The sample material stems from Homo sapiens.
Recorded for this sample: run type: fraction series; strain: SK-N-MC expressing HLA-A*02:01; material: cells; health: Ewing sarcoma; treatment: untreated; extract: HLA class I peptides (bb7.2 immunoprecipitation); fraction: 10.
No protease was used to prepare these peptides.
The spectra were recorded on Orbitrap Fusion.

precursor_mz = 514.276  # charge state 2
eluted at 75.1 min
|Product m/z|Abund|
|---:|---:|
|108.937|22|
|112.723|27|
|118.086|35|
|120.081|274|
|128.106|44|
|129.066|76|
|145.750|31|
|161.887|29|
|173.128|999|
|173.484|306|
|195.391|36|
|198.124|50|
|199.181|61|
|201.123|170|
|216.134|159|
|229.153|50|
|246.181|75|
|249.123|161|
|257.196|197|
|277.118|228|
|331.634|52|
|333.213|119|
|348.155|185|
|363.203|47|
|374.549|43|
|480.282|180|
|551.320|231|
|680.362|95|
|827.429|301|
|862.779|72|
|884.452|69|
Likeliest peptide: SIFEAFSKV, probability 99%
Modifications: none
Elemental formula: C49H74N10O14
Calculated mass: 1026.5386 Da
Matched intensity: 76%
Bonds covered: 7 of 8
Measured neutral mass: 1026.537 Da
What each peak is:
- 118.09: y1
- 120.08: imm. F
- 173.13: a2
- 198.12: internal-SK-H2O
- 201.12: b2
- 216.13: internal-SK
- 229.15: y2-NH3
- 246.18: y2
- 249.12: internal-FE-CO
- 277.12: internal-FE
- 333.21: y3
- 348.16: internal-FEA
- 363.20: internal-FSK
- 480.28: y4
- 551.32: y5
- 680.36: y6
- 827.43: y7